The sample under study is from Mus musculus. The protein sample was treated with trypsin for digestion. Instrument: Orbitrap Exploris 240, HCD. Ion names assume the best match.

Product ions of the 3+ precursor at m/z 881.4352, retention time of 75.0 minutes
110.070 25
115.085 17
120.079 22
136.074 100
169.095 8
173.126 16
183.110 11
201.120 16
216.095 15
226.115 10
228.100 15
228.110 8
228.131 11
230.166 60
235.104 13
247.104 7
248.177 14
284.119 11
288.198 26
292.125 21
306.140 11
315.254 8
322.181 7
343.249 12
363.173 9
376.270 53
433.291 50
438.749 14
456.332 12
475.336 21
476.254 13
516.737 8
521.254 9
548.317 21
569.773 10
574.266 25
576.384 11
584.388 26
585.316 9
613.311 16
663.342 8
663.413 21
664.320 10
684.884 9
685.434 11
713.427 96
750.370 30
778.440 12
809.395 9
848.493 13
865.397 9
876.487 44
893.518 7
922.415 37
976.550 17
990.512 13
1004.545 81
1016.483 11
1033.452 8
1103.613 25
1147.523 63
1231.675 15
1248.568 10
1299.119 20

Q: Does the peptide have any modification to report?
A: Yes, this peptide carries a TMT 6/10/11-plex tag on the N-terminus and a TMT 6/10/11-plex tag on K19.

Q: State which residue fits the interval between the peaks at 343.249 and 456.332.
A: The spacing comes out at 113.083. That corresponds to leucine or isoleucine (L/I), residue mass 113.084.

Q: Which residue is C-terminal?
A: K, lysine.

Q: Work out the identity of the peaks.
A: y1 at 376.270; y2 at 433.291; y3 at 548.317; y4 at 663.342; y5 at 750.370; y6 at 865.397; y7 at 922.415; y9 at 1147.523; y9^2 at 574.266; y10 at 1248.568; b1 at 343.249; b2 at 456.332; b3 at 584.388; b4 at 713.427; b5 at 876.487; b6 at 1004.545; b7 at 1103.613; b8 at 1231.675; y8-17 at 1033.452; y8-18^2 at 516.737; a1 at 315.254; a4 at 685.434; a5 at 848.493; a6 at 976.550; internal PQ at 226.115; internal QV at 228.131; internal YQ at 292.125; immonium Y at 136.074; cleaved tag at 230.166

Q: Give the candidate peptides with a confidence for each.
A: [+229.1629]-ILQEYQVQYTPQGDSDDGK[+229.1629]
Confidence in the match: near certain, 99%

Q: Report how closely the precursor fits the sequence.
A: The error is -16.6 ppm relative to the theoretical m/z of 881.4499.

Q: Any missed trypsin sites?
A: Missed sites: 0.

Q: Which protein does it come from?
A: Glutaminase kidney isoform, mitochondrial (Gls, D3Z7P3), residues 643 to 661.